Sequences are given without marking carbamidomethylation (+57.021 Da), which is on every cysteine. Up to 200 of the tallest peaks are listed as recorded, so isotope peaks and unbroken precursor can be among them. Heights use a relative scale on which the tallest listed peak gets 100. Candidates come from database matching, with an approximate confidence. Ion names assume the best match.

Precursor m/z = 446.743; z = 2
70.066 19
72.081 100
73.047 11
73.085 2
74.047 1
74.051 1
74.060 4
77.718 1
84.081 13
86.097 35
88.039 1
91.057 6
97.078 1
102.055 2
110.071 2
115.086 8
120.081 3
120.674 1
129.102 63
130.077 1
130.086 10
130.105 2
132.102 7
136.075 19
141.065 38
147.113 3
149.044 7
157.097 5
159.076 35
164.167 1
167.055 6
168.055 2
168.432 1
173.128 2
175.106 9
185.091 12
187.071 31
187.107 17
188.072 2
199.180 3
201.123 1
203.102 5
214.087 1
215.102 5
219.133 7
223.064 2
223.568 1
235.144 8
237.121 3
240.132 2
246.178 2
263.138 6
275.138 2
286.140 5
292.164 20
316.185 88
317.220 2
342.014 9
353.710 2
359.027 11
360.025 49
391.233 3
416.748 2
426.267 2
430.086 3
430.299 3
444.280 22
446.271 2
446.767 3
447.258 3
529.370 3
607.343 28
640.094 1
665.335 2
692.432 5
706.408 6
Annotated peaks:
132.102 y1
219.133 y2
316.185 y3
444.280 y4
607.343 y5
706.408 y6
353.710 y6 2+
187.071 b2
286.140 b3
201.123 y2-H2O
426.267 y4-H2O
159.076 a2
157.097 PS-CO internal
185.091 PS internal
187.107 DV-CO internal
215.102 DV internal
235.144 VY-CO internal
263.138 VY internal
292.164 YK internal
391.233 VYK internal
70.066 imm P
72.081 imm V
84.081 imm K-NH3
86.097 imm L/I
88.039 imm D
136.075 imm Y
73.085 imm V isotope
188.072 b2 isotope
Proposed peptide: ADVYKPSL (99%)
Elemental formula: C41H65N9O13
Monoisotopic mass: 891.4702 Da
Bonds covered: 6 of 7
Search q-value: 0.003

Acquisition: The sample comes from Arabidopsis thaliana. Sample conditions: material: seedlings; time: 14 days; extract: anti-GFP co-immunoprecipitate. The digestion used trypsin. The data come from Q Exactive. The software merged each recognised isotope cluster into one peak at charge 1.